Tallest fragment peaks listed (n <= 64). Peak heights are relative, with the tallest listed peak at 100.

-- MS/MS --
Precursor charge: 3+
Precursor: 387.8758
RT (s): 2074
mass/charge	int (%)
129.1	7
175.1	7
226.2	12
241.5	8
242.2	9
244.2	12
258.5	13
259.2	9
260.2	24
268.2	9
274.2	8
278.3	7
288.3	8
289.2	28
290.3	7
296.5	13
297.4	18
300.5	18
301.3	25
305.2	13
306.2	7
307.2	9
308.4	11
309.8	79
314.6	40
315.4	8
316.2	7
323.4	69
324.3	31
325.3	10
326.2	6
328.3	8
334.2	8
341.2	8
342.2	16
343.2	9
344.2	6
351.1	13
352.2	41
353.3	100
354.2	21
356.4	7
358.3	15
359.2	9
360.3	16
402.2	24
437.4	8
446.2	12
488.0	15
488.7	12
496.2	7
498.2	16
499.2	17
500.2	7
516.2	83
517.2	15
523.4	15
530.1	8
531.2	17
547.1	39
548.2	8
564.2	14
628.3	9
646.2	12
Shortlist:
  QRDFVNINR (secure, 99%)
PTMs: none | Elemental formula: C49H80N18O15 | Theoretical neutral mass: 1160.6051 Da | Precursor mass error: +0.4 ppm | Bonds covered: 5 of 8 | From protein: GEO09033p1 (BcDNA:LP01642, Q9VYV6) | Taxon: Drosophila melanogaster | Precursor neutral mass: 1160.606 Da
Explained peaks: y4 (516.2); b5++ (323.4); b5-H2O++ (314.6); b4 (547.1); y2 (289.2); y3 (402.2); b5 (646.2); y5++ (308.4); b4++ (274.2); b4 isotope (548.2); b7++ (437.4); y1 (175.1)

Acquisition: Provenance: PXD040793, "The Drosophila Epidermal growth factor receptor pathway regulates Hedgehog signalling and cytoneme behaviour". In terms of species, the sample is from Drosophila melanogaster. Conditions of this sample: material: whole larvae; genotype: act-Gal4, Gal80ts > UAS-Ihog-RFP; treatment: RFP-Trap pull-down of Ihog-RFP; time: 18 h transgene expression; extract: RFP-Trap immunoprecipitate. Protease used: trypsin. Mass spectrometer: LTQ Orbitrap Velos. Fragmentation method: CID. Fragment masses are of low resolution, good to about 0.5 m/z.